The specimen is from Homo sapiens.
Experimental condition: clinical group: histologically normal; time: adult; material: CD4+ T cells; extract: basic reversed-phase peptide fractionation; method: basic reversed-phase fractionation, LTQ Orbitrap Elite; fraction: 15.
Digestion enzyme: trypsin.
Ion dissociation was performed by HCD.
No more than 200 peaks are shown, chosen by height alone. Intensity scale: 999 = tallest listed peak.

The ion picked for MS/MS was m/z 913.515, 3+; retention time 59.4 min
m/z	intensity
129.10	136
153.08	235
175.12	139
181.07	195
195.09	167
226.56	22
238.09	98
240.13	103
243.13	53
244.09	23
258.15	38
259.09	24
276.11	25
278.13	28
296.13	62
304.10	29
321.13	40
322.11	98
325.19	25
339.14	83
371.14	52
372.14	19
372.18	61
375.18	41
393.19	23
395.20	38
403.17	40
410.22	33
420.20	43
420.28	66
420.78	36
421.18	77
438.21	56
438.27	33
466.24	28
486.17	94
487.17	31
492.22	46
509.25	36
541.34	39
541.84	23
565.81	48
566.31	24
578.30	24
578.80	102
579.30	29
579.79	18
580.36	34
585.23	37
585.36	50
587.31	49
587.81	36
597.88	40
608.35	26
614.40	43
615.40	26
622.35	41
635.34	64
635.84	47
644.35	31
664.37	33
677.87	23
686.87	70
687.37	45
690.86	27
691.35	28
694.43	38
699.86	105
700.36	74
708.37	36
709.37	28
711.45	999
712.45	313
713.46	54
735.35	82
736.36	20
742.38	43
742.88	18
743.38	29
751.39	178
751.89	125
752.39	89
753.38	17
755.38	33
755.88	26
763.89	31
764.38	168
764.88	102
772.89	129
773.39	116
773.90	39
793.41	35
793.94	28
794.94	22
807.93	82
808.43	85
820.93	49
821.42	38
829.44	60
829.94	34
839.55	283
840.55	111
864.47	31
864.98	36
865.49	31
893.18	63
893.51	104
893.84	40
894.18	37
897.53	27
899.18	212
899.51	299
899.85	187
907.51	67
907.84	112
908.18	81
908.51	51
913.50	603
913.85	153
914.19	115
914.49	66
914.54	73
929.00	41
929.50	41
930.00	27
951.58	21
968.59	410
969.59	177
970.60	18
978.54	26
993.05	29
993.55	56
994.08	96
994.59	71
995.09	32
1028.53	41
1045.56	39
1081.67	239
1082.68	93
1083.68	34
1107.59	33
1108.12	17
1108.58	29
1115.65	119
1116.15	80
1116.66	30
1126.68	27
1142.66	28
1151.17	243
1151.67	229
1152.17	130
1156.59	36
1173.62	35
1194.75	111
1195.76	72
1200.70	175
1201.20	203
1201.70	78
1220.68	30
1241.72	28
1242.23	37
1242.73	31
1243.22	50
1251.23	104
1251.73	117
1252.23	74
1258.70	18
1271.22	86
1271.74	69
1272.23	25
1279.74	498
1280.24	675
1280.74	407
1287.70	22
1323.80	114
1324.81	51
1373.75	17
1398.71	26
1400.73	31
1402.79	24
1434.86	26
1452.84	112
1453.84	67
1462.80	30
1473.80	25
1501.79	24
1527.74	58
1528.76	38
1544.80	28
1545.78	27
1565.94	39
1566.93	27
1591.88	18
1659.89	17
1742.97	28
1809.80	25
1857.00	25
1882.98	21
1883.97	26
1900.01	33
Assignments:
y1: 175.12
y6: 614.40
y7: 711.45
y8: 839.55
y8(2+): 420.28
y9: 968.59
y10: 1081.67
y10(2+): 541.34
y11: 1194.75
y11(2+): 597.88
y12: 1323.80
y13: 1452.84
y18(2+): 994.08
y20(2+): 1115.65
y21(2+): 1151.17
y22(2+): 1200.70
y23(2+): 1251.23
y24(2+): 1279.74
b1: 181.07
b2: 238.09
b3: 339.14
b4: 438.21
b5: 509.25
b10: 1045.56
b11: 1173.62
b11(2+): 587.31
b13(2+): 708.37
b14(2+): 772.89
b15(2+): 829.44
b17: 1900.01
y7-NH3: 694.43
y21-NH3(2+): 1142.66
y24-NH3(2+): 1271.22
b3-H2O: 321.13
b4-H2O: 420.20
b7-NH3: 735.35
b10-NH3: 1028.53
b11-NH3: 1156.59
b11-H2O(2+): 578.30
b11-NH3(2+): 578.80
b12-NH3(2+): 635.34
b13-NH3: 1398.71
b13-NH3(2+): 699.86
b14-NH3: 1527.74
b14-H2O(2+): 763.89
b14-NH3(2+): 764.38
b15-NH3(2+): 820.93
a1: 153.08
a4: 410.22
precursor-H2O(3+): 907.51
int EK-H2O: 240.13
int IE: 243.13
int EK: 258.15
int EE: 259.09
int PVQ: 325.19
int IEE: 372.18
int PVQI: 438.27
int PPVQIE: 664.37
y8(2+) isotope: 420.78
y10(2+) isotope: 541.84
b11-NH3(2+) isotope: 579.30
b11-NH3(2+) 2nd isotope: 579.79
b11(2+) isotope: 587.81
y6 isotope: 615.40
b12-NH3(2+) isotope: 635.84
b13-NH3(2+) isotope: 700.36
y7 isotope: 712.45
y7 2nd isotope: 713.46
b7-NH3 isotope: 736.36
b14-NH3(2+) isotope: 764.88
b14(2+) isotope: 773.39
b14(2+) 2nd isotope: 773.90
b15(2+) isotope: 829.94
y8 isotope: 840.55
precursor-H2O(3+) isotope: 907.84
precursor-H2O(3+) 2nd isotope: 908.18
precursor-H2O(3+) 3rd isotope: 908.51
y9 isotope: 969.59
y9 2nd isotope: 970.60
y18(2+) isotope: 994.59
y18(2+) 2nd isotope: 995.09
y10 isotope: 1082.68
y10 2nd isotope: 1083.68
y20(2+) isotope: 1116.15
y21(2+) isotope: 1151.67
y21(2+) 2nd isotope: 1152.17
y11 isotope: 1195.76
y22(2+) isotope: 1201.20
y22(2+) 2nd isotope: 1201.70
y23(2+) isotope: 1251.73
y23(2+) 2nd isotope: 1252.23
y24-NH3(2+) isotope: 1271.74
y24-NH3(2+) 2nd isotope: 1272.23
y24(2+) isotope: 1280.24
y24(2+) 2nd isotope: 1280.74
y12 isotope: 1324.81
y13 isotope: 1453.84
Proposed sequence: (+43.01)-HGTVASRPPVQIEELIEKPGGIIVR
ID confidence: 0.99
Competing matches: none
Modifications: carbamylation on the N-terminus | Chemical formula: C121H204N36O36 | Intensity explained: 65% | Bond coverage: 17 of 24 | From protein: Cytokine receptor-like factor 3 (CRLF3, Q8IUI8) | Position in protein: 174-198 | Species: Homo sapiens | Neutral mass: 2737.523 Da